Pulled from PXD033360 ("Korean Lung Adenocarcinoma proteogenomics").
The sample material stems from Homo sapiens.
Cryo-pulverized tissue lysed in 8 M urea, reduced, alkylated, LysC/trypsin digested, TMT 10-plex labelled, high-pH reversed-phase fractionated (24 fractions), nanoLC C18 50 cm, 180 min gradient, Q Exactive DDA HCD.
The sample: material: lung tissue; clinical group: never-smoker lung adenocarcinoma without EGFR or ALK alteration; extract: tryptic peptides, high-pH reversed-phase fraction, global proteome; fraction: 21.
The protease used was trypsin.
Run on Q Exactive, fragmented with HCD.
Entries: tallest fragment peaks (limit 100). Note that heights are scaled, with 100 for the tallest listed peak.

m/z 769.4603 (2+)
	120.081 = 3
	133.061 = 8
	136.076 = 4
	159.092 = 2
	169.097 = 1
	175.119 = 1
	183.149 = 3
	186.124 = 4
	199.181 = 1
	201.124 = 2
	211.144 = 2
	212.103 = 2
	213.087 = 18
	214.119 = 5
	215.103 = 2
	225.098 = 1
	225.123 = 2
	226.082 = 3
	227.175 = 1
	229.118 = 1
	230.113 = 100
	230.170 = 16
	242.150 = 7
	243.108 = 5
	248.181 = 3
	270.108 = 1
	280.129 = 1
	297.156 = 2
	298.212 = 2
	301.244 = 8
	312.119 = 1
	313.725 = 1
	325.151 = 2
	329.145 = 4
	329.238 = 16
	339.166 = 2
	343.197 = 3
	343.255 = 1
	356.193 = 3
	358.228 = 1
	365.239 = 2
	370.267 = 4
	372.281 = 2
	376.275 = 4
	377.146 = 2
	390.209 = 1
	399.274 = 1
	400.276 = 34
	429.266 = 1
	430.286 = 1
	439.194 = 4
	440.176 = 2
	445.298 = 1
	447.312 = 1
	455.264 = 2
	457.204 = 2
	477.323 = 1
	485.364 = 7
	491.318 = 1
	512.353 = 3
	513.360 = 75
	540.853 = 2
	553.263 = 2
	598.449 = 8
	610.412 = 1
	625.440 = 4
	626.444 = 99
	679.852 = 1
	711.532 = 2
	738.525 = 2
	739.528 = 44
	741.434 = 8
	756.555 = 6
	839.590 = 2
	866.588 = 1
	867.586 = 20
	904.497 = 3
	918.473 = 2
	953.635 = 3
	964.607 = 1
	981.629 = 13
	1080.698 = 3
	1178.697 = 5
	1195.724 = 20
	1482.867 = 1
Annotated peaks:
y2	230.113
b4	626.444
b3	513.360
b5	739.528
b2	400.276
b6	867.586
b9	1195.724
y2-NH3	213.087
b1	329.238
cleaved tag	230.170
b7	981.629
y1	133.061
a4	598.449
a1	301.244
internal-LQ	242.150
a3	485.364
internal-QN	243.108
b9-NH3	1178.697
internal-NV	214.119
internal-NV-CO	186.124
internal-NVD	329.145
b8	1080.698
y3	343.197
internal-LQN	356.193
a7	953.635
internal-LP-CO	183.149
a5	711.532
a2	372.281
a6	839.590
internal-LP	211.144
internal-LQNV	455.264
internal-DL-CO	201.124
internal-ALI	298.212
internal-QNVD	457.204
internal-VD	215.103
y2-H2O	212.103
internal-LI-CO	199.181
b7-NH3	964.607
internal-LI	227.175
internal-DL	229.118
Peptide candidates:
- (tmt)-VALILQNVDLPN (almost certain, 99%)
Modifications: a TMT 6/10/11-plex tag on the N-terminus | Monoisotopic mass: 1536.9078 Da | Bonds covered: 11 of 11 | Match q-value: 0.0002 | Protein: 1,4-alpha-glucan-branching enzyme (GBE1, Q04446) | Taxon: Homo sapiens | Measured neutral mass: 1536.906 Da | Stretches of unproven order: none